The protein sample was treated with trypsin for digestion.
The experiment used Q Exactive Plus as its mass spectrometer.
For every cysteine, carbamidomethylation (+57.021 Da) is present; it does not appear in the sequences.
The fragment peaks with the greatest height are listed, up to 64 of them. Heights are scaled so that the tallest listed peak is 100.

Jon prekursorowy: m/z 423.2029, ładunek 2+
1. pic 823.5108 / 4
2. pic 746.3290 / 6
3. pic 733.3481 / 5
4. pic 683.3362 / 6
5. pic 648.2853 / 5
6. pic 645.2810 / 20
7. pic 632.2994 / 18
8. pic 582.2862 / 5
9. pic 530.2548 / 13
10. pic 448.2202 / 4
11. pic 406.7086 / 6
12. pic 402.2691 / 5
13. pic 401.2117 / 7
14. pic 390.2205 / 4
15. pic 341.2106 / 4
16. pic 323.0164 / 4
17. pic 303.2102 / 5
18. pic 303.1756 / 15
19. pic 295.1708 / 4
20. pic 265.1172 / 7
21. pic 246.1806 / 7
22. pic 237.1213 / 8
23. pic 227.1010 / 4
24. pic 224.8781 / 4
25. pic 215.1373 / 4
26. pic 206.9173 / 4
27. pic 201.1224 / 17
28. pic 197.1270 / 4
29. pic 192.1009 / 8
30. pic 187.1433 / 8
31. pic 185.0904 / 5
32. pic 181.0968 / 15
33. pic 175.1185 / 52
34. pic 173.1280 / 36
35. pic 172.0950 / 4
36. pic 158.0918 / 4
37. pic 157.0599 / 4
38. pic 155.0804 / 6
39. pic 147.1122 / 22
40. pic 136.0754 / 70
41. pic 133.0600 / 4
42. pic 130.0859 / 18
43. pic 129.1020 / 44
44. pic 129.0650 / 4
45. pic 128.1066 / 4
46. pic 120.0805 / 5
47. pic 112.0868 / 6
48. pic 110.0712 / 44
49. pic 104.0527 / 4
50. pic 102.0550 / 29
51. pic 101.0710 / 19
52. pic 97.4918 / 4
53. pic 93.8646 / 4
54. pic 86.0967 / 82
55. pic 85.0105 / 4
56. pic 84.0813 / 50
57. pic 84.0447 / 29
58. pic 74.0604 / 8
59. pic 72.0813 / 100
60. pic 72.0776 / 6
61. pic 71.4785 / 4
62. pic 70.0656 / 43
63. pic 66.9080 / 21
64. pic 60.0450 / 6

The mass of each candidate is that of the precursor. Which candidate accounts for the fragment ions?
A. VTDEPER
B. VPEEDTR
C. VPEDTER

Pick A, VTDEPER. b and y ions matched in the spectrum: 6 for A, 3 for B and 3 for C.

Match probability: 0.99
Annotation: 70.0656 [imm P]; 72.0813 [imm V]; 74.0604 [imm T]; 84.0447 [imm E-H2O]; 102.0550 [imm E]; 112.0868 [imm R-NH3]; 158.0918 [y1-NH3]; 173.1280 [a2]; 175.1185 [y1]; 201.1224 [b2]; 401.2117 [y3]; 530.2548 [y4]; 645.2810 [y5]; 746.3290 [y6]